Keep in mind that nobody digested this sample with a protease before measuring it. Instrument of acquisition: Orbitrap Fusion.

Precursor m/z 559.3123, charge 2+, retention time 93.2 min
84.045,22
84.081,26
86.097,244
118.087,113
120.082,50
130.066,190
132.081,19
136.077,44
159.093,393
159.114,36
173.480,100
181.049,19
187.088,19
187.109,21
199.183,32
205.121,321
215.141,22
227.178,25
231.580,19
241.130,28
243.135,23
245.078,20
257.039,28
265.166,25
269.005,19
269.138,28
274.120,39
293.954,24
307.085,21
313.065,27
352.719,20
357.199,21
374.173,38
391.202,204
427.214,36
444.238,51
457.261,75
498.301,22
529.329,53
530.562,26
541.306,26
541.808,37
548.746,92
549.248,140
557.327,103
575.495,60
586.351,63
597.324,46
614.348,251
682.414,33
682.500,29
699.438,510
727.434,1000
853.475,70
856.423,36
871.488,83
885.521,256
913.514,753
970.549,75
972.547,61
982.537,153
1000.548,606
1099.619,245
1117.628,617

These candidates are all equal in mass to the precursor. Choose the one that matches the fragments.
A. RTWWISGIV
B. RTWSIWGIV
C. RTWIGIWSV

Answer: C (RTWIGIWSV).

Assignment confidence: 99%
Ions assigned:
m/z 86.097: immonium L/I
m/z 118.087: y(1)
m/z 159.093: immonium W
m/z 187.109: y(2)-18
m/z 205.121: y(2)
m/z 241.130: b(2)-17
m/z 274.120: internal-WS
m/z 357.199: internal-WIG
m/z 391.202: y(3)
m/z 427.214: b(3)-17
m/z 444.238: b(3)
m/z 457.261: b(7)(2+)
m/z 529.329: a(4)
m/z 557.327: b(4)
m/z 586.351: a(5)
m/z 597.324: b(5)-17
m/z 614.348: b(5)
m/z 699.438: a(6)
m/z 727.434: b(6)
m/z 885.521: a(7)
m/z 913.514: b(7)
m/z 972.547: a(8)
m/z 982.537: b(8)-18
m/z 1000.548: b(8)
m/z 1117.628: parent